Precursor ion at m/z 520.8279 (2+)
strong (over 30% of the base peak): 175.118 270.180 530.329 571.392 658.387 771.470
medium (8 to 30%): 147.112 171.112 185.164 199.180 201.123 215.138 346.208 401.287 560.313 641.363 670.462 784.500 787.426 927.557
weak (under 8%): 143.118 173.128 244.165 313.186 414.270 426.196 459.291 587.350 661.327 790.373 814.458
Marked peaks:
147.112,y1
346.208,y3
459.291,y4
530.329,y5
658.387,y6
771.470,y7
927.557,y9
171.112,b2
270.180,b3
641.363,y6-NH3
143.118,a2
313.186,internal-IQA
Candidate sequences: {"LGVIQALAQK": "very strong"}
PTMs: none | Molecular formula: C47H85N13O13 | Monoisotopic mass: 1039.6390 Da | Cleavages seen: 8 of 9 | Order not fixed by the main ion series: A8-Q9
Likely co-fragmented peptide: AGENVGLLLR [z=2] - y1 175.118, y3 401.287, y5 571.392, y6 670.462, y7 784.500

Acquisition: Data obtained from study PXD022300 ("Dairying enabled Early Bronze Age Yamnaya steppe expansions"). Experimental condition: organism: Homo sapiens; material: dental calculus (ancient). enzyme=trypsin. Analysis was carried out on Q Exactive HF.